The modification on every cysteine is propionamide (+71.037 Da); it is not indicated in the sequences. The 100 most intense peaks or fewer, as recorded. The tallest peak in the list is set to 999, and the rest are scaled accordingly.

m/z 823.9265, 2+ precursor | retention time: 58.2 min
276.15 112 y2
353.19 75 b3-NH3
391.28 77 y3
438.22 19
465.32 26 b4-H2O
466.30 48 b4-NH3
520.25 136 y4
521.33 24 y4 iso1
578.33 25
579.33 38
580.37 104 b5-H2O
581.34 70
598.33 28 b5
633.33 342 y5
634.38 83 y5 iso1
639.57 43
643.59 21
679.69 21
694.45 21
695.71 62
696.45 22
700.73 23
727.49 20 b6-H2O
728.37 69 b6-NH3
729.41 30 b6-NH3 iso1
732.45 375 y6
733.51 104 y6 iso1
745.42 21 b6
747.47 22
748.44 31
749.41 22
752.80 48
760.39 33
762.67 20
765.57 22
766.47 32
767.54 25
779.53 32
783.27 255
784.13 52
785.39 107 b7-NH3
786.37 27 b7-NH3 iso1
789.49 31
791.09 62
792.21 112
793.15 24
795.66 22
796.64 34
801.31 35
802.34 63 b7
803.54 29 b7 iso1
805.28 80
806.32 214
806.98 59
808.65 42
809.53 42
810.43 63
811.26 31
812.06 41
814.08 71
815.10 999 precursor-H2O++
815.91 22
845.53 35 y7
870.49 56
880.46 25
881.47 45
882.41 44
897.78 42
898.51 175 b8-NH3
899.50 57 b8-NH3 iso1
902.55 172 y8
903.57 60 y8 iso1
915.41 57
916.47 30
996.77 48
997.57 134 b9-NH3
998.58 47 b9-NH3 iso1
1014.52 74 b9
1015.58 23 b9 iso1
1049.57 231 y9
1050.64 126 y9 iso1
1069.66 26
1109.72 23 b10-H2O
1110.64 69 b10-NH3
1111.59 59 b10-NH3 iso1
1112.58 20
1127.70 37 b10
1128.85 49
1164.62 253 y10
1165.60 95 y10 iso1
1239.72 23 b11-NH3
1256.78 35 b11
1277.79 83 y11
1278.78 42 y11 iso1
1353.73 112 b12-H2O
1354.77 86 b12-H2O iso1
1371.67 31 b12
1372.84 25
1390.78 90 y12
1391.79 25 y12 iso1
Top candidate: QQLLDM[Oxidation]GIVLEDTR, 99%
Modifications: oxidation on M6 | Chemical formula: C69H119N19O25S | Monoisotopic mass: 1645.8345 Da | Matched intensity: 68% | Bonds covered: 11 of 13 | Source protein: Cysteine--tRNA ligase (cysS, Q18CD5) | Location: 444-457 | Organism: Clostridioides difficile | Order taken from the database: T13-R14

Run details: The biological source of the sample is Clostridioides difficile 630. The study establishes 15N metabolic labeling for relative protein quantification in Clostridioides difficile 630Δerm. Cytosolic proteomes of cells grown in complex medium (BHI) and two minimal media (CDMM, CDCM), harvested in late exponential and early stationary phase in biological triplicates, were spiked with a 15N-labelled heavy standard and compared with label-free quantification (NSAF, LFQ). The digestion used trypsin. Acquisition: CID on LTQ Orbitrap Velos. Expect fragment mass errors of up to 0.5 m/z.